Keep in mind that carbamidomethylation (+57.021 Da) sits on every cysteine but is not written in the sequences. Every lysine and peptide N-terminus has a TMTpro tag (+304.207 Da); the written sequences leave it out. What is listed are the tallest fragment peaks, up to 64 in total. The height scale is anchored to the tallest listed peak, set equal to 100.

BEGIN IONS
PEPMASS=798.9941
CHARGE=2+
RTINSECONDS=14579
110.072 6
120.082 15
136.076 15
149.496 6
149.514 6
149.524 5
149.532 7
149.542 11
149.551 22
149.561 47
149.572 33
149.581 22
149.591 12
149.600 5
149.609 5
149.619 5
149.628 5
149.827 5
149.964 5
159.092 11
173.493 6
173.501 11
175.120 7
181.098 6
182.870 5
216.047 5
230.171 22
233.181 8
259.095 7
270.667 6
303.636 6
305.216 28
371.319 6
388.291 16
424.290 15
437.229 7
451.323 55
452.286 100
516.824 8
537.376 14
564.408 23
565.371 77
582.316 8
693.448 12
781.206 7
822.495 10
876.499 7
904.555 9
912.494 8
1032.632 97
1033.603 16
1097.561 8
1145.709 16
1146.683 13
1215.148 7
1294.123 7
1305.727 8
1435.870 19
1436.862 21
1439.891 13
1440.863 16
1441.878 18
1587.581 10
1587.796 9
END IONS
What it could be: {"FIPLEELK": "very strong"}
Mods: only the fixed ones
Calculated monoisotopic mass: 1595.9784 Da
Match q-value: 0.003
Protein match: Thymocyte nuclear protein 1 (Thyn1, Q91YJ3)
Measured neutral mass: 1595.974 Da
Stretches of unproven order: P3-L4
Fragment matches: y1 (451.323) | y2 (564.408) | y3 (693.448) | y4 (822.495) | y6 (1032.632) | y6(2+) (516.824) | y7 (1145.709) | b1 (452.286) | b2 (565.371) | b5 (904.555) | b6 (1033.603) | b7 (1146.683) | a1 (424.290) | a2 (537.376) | internal-EE (259.095) | internal-PLEEL (582.316) | F immonium (120.082) | intact tag (305.216)

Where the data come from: The sample material stems from Mus musculus. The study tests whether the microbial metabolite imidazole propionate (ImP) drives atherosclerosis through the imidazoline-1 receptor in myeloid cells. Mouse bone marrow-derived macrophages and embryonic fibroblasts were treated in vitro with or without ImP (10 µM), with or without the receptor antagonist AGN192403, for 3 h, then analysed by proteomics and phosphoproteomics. The protease used was trypsin. Setup: Orbitrap Fusion, HCD.